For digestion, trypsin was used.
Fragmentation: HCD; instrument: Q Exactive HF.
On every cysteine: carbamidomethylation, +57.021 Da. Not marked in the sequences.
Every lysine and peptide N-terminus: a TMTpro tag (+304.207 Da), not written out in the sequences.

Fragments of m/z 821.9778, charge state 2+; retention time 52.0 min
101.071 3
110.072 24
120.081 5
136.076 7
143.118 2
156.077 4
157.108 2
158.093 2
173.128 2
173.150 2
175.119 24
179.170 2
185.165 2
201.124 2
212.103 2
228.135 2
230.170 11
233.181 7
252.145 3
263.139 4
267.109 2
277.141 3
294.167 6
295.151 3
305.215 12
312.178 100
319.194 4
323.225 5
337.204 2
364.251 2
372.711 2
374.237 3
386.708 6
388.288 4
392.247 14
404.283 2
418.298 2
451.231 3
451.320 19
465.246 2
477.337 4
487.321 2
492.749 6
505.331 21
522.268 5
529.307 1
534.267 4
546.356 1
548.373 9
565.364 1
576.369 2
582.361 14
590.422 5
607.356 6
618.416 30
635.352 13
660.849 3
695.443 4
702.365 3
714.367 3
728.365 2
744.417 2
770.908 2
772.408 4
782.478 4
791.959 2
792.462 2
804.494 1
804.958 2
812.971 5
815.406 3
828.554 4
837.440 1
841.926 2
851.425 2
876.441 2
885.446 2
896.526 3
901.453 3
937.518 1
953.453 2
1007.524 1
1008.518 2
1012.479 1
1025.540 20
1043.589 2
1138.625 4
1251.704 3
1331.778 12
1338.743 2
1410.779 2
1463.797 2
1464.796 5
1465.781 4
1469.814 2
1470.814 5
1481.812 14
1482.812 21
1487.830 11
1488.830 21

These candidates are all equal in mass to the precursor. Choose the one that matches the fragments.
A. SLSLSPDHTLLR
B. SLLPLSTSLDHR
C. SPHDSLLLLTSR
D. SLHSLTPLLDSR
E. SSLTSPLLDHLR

Pick B, SLLPLSTSLDHR. The number of matched b and y ions is 5 for A, 12 for B, 3 for C, 5 for D and 3 for E.

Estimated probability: 99%
Annotated peaks: 110.072 [imm H], 157.108 [y1-H2O], 158.093 [y1-NH3], 173.128 [int. LS-CO], 175.119 [y1], 201.124 [int. LS], 294.167 [y2-H2O], 295.151 [y2-NH3], 305.215 [whole tag], 312.178 [y2], 364.251 [a1], 392.247 [b1], 477.337 [a2], 487.321 [b2-H2O], 505.331 [b2], 590.422 [a3], 618.416 [b3], 728.365 [y6], 812.971 [precursor-H2O^2], 815.406 [y7], 828.554 [b5], 1007.524 [y9-H2O], 1008.518 [y9-NH3], 1025.540 [y9], 1138.625 [y10], 1251.704 [y11], 1331.778 [b10]